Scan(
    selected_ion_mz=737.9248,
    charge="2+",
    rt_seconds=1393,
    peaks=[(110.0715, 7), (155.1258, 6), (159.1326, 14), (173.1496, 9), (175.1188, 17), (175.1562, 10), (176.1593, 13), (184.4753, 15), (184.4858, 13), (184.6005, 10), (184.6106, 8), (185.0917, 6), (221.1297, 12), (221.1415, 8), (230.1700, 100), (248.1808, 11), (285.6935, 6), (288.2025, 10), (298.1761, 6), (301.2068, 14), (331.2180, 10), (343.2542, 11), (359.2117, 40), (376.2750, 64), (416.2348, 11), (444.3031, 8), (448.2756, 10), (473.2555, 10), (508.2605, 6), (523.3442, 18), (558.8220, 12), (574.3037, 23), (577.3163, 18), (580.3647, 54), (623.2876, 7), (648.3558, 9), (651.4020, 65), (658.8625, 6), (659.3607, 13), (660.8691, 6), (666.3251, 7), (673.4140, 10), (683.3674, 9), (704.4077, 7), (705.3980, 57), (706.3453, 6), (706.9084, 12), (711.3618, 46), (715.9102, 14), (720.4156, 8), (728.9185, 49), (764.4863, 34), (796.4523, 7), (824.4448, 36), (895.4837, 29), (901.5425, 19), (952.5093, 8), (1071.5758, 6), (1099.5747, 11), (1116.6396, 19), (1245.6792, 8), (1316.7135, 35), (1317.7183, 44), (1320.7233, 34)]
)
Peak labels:
intact tag	230.1700
y(4)	651.4020
y(1)	376.2750
y(3)	580.3647
prec-H2O++	728.9185
b(5)	711.3618
b(1)	359.2117
b(6)	824.4448
y(5)	764.4863
b(7)	895.4837
b(4)	574.3037
y(6)	901.5425
y(9)	1116.6396
y(2)	523.3442
y(9)++	558.8220
b(9)	1099.5747
b(2)	416.2348
a(1)	331.2180
b(3)	473.2555
a(5)	683.3674
b(8)	952.5093
a(6)	796.4523
imm H	110.0715
a(9)	1071.5758
Best candidate: (+229.16)-EGGTHLAGFK(+229.16)
Certainty: 99%
Mass error: +0.3 ppm | Explained intensity: 57% | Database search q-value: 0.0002 | Taxon: Oceanidesulfovibrio marinus | Order not shown by the fragments: none

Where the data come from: The material is from Oceanidesulfovibrio marinus. The sample: run type: fraction series; strain: CS1; material: cells. Digested with trypsin. These are HCD spectra acquired on Q Exactive Plus.